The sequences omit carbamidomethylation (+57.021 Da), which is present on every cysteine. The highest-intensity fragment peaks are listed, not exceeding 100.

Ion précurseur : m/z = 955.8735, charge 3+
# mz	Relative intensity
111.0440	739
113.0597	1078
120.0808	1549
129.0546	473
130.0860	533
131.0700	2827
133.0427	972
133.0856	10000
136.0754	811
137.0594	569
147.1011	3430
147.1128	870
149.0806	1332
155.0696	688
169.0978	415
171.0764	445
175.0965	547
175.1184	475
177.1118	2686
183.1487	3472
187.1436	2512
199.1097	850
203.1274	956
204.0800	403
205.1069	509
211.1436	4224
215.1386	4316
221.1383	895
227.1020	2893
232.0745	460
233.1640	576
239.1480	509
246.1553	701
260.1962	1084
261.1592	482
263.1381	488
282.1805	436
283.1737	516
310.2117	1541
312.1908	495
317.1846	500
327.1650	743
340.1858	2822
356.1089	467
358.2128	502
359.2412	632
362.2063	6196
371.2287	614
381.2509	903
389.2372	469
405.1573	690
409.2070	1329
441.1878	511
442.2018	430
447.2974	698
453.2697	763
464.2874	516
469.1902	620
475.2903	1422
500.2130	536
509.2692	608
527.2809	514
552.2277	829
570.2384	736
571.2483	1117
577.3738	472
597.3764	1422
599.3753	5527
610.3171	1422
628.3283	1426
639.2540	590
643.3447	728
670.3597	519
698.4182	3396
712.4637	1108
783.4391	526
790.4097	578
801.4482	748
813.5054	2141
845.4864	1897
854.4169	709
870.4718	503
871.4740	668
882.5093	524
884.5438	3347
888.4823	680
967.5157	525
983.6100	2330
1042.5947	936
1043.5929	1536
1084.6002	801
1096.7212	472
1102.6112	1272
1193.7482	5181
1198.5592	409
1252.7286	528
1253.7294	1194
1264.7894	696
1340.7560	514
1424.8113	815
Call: TIFLPTGASLTPEICAPLVATLPLEIK, probability 0.99
Mods: only the fixed ones; Elemental formula: C133H221N29O38S; Theoretical neutral mass: 2864.5973 Da; Explained intensity: 44%; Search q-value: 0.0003; Taxon: Arabidopsis thaliana; Stretches of unproven order: T1-I2, P5-A8, L10-T11, P12-I14, P17-L18, P23-L24
Fragment assignments: 147.1128 = y1, 260.1962 = y2, 389.2372 = y3, 599.3753 = y5, 712.4637 = y6, 813.5054 = y7, 884.5438 = y8, 983.6100 = y9, 1193.7482 = y11, 597.3764 = y11++, 1264.7894 = y12, 1424.8113 = y13, 215.1386 = b2, 362.2063 = b3, 475.2903 = b4, 801.4482 = b8, 888.4823 = b9, 1102.6112 = b11, 130.0860 = y1-NH3, 371.2287 = y3-H2O, 783.4391 = b8-H2O, 870.4718 = b9-H2O, 1084.6002 = b11-H2O, 187.1436 = a2, 447.2974 = a4, 282.1805 = APL internal, 310.2117 = PLV internal, 312.1908 = LPT internal, 327.1650 = PTGA internal, 340.1858 = PEI internal, 358.2128 = FLP internal, 381.2509 = APLV internal, 453.2697 = LPLE internal, 500.2130 = PEIC internal, 527.2809 = PTGASL internal, 120.0808 = imm(F), 133.0427 = imm(C(cam))

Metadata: The sample material stems from Arabidopsis thaliana. The sample: material: anthers; time: flower stage 12-15; genotype: QQS overexpression (35S:QQS-Flag); extract: anti-FLAG immunoprecipitation. Peptides were produced with trypsin as the protease. Acquisition: HCD on LTQ.